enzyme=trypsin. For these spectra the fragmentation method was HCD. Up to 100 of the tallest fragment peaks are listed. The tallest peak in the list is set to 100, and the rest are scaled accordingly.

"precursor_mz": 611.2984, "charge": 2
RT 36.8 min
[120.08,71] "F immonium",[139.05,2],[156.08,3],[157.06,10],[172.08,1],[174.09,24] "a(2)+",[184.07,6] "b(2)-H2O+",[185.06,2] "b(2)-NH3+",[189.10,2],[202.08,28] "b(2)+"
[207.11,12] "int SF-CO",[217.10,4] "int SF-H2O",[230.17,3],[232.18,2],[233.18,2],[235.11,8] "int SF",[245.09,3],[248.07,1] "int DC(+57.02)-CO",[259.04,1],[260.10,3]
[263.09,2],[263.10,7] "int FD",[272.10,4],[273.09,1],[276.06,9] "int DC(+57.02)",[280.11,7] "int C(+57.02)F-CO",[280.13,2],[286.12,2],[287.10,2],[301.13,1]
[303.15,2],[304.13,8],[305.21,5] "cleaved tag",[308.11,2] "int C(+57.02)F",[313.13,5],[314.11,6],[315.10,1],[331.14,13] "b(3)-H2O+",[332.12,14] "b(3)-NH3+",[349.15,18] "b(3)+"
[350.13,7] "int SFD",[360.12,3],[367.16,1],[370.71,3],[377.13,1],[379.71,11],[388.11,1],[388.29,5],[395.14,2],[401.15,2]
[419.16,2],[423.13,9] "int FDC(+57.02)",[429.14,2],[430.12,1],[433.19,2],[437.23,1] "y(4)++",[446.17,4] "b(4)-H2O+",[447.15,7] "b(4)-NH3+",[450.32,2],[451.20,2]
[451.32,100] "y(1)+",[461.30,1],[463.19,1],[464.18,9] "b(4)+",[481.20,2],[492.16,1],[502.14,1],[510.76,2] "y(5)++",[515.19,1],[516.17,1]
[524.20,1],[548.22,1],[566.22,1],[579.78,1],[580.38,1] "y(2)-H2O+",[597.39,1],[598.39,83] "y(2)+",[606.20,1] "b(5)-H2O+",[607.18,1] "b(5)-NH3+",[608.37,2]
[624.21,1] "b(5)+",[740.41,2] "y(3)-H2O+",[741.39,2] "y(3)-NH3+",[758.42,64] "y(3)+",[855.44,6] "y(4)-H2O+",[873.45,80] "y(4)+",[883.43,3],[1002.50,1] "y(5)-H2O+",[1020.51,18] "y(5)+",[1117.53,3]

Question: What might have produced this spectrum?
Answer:
  NSFDC(+57.02)FK(+304.21) - high, 98%

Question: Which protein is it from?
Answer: Electrogenic aspartate/glutamate antiporter SLC25A12, mitochondrial (Slc25a12, Q8BH59), residues 371 to 377 (other genes whose proteins hold it: 1).

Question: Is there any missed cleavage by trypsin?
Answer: It has none.

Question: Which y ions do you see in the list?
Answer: y1, y2, y3, y4 and y5.